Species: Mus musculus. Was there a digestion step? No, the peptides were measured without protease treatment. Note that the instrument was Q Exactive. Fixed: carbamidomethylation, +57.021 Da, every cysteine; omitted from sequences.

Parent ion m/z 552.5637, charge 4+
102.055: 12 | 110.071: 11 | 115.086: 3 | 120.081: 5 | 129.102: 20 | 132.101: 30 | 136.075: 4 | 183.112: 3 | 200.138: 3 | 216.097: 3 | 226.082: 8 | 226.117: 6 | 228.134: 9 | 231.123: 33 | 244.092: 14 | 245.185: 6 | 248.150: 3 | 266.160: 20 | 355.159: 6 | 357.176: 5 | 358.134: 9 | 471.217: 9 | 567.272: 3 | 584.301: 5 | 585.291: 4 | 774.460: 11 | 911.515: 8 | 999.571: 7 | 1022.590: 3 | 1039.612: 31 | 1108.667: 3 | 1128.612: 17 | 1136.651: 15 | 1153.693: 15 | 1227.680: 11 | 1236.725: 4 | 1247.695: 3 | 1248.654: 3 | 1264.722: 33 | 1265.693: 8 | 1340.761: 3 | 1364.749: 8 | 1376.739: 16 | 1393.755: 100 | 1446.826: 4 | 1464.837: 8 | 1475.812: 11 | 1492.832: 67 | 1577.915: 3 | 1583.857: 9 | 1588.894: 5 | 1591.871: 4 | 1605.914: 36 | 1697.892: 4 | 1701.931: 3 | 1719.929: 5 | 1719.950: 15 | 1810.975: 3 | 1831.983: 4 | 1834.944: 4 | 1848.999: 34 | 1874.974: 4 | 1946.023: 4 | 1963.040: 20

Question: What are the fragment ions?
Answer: 132.101 is y1 +L; 245.185 is y2 +L; 266.160 is b2 +KH; 1039.612 is b9; 1264.722 is b11 +PQ; 1393.755 is b12 +E; 1492.832 is b13 +V; 1605.914 is b14 +L; 1719.950 is b15 +N; 1848.999 is b16 +E; 1963.040 is b17 +N; 584.301 is y5-H2O; 585.291 is y5-NH3; 248.150 is b2-H2O; 1022.590 is b9-NH3; 1247.695 is b11-NH3; 1376.739 is b12-NH3; 1475.812 is b13-NH3; 1588.894 is b14-NH3; 1831.983 is b16-NH3; 1946.023 is b17-NH3; 1236.725 is a11; 1464.837 is a13; 1577.915 is a14; 200.138 is internal LN-CO; 216.097 is internal NE-CO; 226.082 is internal NE-H2O; 226.117 is internal PQ; 228.134 is internal LN; 244.092 is internal NE; 355.159 is internal PQE; 357.176 is internal QEV; 358.134 is internal NEN; 471.217 is internal LNEN; 102.055 is E immonium; 110.071 is H immonium

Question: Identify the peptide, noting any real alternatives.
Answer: KHPIKHQGLPQEVLNENLL (99%)